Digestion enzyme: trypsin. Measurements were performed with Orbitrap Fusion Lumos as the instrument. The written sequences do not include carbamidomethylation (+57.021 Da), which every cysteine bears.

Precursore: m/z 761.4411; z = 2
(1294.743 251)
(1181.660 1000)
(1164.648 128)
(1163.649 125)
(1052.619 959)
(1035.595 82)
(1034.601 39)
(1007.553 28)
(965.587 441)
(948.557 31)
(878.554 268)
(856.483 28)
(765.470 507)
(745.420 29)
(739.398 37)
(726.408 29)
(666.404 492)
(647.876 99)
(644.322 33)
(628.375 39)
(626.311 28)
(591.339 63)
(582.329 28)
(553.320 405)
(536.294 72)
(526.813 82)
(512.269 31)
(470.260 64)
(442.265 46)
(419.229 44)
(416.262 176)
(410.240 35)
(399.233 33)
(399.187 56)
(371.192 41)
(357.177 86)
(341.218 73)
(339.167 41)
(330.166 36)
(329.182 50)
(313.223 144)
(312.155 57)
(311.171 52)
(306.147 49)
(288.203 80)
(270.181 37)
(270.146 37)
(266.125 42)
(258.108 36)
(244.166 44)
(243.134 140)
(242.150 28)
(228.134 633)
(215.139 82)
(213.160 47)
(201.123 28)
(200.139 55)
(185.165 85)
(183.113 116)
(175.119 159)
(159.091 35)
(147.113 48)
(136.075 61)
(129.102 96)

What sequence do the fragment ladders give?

Precursor m/z 761.4411 at 2+ works out to 1520.868 Da neutral mass.

From the C-terminus, the y series, with water plus one proton (19.018) as its origin:
y1 175.119: +156.101 = R
y2 288.203: +113.084 = L/I
y3 416.262: +128.059 = Q
y4 553.320: +137.058 = H
y5 666.404: +113.084 = L/I
y6 765.470: +99.066 = V
y7 878.554: +113.084 = L/I
y8 965.587: +87.033 = S
y9 1052.619: +87.032 = S
y10 1181.660: +129.041 = E
y11 1294.743: +113.083 = L/I
The gap from the last y ion to the whole peptide (MH+) is 227.13, which corresponds to a gap (could be A + R, or L/I + N, or Q + V, in either order)

The b series is read from the N-terminus and starts from a proton (1.007):
b? 228.134: +227.127 = a gap (could be A + R, or L/I + N, or Q + V, in either order)
b? 341.218: +113.084 = L/I
b? 470.260: +129.042 = E
b? 644.322: +174.062 = tentatively S + S
b? 856.483: +212.161 = a gap (could be L/I + V, in either order)

Together the steps give <227.127>LESSLVLHQLR, with each open stretch written as its mass. L is written for L/I.

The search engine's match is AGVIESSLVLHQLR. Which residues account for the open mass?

AGV weighs 227.127, for the gap of 227.127.
Its calculated mass is 1520.867 Da, and the precursor gives 1520.868.

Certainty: firm
Assignments: y1 = 175.119 | internal SL-H2O = 183.113 | internal VI-CO = 185.165 | a3 = 200.139 | internal SL = 201.123 | internal VI = 213.160 | internal IE-CO = 215.139 | b3 = 228.134 | internal QL = 242.150 | internal IE = 243.134 | internal HQ = 266.125 | internal GVI = 270.181 | y2 = 288.203 | internal IES-H2O = 312.155 | a4 = 313.223 | internal IES = 330.166 | b4 = 341.218 | y3-NH3 = 399.233 | y3 = 416.262 | a5 = 442.265 | b5 = 470.260 | y9++ = 526.813 | y4-NH3 = 536.294 | y4 = 553.320 | y10-H2O++ = 582.329 | y10++ = 591.339 | b7-H2O = 626.311 | b7 = 644.322 | y11++ = 647.876 | y5 = 666.404 | b8-H2O = 739.398 | y6 = 765.470 | b9 = 856.483 | y7 = 878.554 | y8-NH3 = 948.557 | y8 = 965.587 | y9-H2O = 1034.601 | y9-NH3 = 1035.595 | y9 = 1052.619 | y10-H2O = 1163.649 | y10-H2O iso1 = 1164.648 | y10 = 1181.660 | y11 = 1294.743